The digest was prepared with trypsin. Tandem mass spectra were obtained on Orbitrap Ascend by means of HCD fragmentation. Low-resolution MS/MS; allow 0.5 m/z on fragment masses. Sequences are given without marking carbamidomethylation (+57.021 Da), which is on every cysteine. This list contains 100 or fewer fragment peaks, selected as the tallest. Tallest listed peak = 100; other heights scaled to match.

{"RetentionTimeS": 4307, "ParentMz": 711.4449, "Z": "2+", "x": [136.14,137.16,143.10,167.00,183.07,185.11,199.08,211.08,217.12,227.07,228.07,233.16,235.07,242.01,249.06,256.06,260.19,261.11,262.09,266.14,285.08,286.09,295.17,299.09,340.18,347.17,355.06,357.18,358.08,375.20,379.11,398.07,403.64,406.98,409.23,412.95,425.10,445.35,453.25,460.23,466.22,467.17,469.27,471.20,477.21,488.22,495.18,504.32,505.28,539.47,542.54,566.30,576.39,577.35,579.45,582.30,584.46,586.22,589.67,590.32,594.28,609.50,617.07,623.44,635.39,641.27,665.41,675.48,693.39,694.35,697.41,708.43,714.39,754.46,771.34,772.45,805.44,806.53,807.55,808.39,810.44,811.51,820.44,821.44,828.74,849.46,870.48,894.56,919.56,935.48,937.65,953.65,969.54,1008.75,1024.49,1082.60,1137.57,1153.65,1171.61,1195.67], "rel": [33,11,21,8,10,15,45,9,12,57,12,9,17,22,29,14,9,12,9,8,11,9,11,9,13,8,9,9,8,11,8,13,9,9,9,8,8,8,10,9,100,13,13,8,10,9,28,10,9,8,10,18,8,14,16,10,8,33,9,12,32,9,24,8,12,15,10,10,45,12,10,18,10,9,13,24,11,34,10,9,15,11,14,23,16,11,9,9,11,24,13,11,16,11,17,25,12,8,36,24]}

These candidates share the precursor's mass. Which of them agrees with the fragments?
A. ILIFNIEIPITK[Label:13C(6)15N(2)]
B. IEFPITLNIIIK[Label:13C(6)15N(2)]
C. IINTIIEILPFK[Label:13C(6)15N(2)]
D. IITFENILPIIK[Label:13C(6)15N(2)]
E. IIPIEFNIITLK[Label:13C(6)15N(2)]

ILIFNIEIPITK[Label:13C(6)15N(2)], candidate A.

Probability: 0.99
Peak identities: 256.06: y2, 466.22: y4, 579.45: y5, 708.43: y6, 821.44: y7, 935.48: y8, 1082.60: y9, 1195.67: y10, 227.07: b2, 340.18: b3, 714.39: b6, 469.27: b4-H2O, 697.41: b6-NH3, 199.08: a2, 467.17: y4 13C